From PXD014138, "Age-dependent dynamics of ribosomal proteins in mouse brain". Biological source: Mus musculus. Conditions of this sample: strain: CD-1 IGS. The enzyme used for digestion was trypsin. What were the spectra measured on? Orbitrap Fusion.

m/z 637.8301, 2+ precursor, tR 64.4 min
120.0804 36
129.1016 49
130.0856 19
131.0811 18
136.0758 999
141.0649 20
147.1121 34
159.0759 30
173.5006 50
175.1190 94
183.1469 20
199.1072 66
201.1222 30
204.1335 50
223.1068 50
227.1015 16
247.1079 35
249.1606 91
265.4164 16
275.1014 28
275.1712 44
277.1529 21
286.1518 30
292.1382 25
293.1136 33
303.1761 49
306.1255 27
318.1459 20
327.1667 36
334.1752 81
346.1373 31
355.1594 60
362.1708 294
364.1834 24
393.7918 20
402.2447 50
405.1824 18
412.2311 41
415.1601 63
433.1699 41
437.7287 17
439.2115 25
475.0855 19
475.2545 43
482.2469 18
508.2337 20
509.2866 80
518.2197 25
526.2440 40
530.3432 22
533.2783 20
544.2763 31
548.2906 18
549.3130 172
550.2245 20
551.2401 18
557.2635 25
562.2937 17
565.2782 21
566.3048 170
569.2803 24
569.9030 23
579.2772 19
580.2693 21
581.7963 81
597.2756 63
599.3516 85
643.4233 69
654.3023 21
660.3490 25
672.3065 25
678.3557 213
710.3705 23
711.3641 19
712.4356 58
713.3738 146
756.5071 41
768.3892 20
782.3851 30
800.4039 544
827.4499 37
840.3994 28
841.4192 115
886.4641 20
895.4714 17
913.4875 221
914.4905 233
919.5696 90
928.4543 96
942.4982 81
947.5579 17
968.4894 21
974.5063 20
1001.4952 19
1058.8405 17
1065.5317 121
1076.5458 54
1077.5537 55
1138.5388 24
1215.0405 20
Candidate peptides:
1. (fo)-VAYISFGPHAGK, probability 90%
Formula: C60H87N15O16 | Calculated mass: 1273.6455 Da | Error: +0.1 ppm | Matched intensity: 55% | Bond coverage: 10 of 11 | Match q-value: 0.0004 | Stretches of unproven order: V1-A2
What each peak is: immonium F = 120.0804 | y1-H2O+ = 129.1016 | y1-NH3+ = 130.0856 | immonium Y = 136.0758 | y1+ = 147.1121 | b2+ = 199.1072 | int. IS = 201.1222 | y2+ = 204.1335 | int. YI-CO = 249.1606 | y3+ = 275.1712 | int. YI = 277.1529 | int. GPH = 292.1382 | a3+ = 334.1752 | b3+ = 362.1708 | int. YIS = 364.1834 | y4+ = 412.2311 | int. FGPH = 439.2115 | b4+ = 475.2545 | y5+ = 509.2866 | b5-H2O+ = 544.2763 | b5+ = 562.2937 | y6+ = 566.3048 | y7+ = 713.3738 | y8-H2O+ = 782.3851 | y8+ = 800.4039 | y9-H2O+ = 895.4714 | y9+ = 913.4875 | y9+ 13C = 914.4905 | y10+ = 1076.5458 | y10+ 13C = 1077.5537